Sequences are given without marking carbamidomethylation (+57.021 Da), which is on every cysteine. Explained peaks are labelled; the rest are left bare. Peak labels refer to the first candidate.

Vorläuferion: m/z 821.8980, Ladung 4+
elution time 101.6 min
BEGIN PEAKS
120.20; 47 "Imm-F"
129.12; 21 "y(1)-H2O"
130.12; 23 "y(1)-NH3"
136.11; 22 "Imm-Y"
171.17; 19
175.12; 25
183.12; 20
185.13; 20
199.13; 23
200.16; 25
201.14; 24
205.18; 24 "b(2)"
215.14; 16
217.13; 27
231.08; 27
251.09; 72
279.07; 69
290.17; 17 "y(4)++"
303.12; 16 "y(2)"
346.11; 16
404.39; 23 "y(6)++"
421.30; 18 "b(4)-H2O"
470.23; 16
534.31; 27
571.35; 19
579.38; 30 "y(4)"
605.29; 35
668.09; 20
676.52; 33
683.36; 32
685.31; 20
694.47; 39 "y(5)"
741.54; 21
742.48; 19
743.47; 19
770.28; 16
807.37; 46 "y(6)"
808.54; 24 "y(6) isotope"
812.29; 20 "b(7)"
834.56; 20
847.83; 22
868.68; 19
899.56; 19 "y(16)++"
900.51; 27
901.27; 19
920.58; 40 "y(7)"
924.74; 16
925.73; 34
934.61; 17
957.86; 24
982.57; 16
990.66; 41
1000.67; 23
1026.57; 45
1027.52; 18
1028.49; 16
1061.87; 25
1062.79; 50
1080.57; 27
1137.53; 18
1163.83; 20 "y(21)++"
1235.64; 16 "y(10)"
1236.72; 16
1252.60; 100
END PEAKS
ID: FGFSEIMM(+15.99)GTLEKDTTSGTDEALLDIYRK, probability 60%; or FGFSEIM(+15.99)MGTLEKDTTSGTDEALLDIYRK, probability 30%
Species: Mycolicibacterium smegmatis
Measured neutral mass: 3283.563 Da

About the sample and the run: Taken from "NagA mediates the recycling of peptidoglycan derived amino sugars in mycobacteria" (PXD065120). The sample was obtained from Mycolicibacterium smegmatis. Recorded for this sample: material: whole cells; medium: Middlebrook 7H9; time: mid-exponential phase (OD600 0.8); genotype: nagA deletion mutant. Enzyme used for proteolysis: trypsin. Acquisition was done on Orbitrap Fusion. Expect fragment mass errors of up to 0.5 m/z.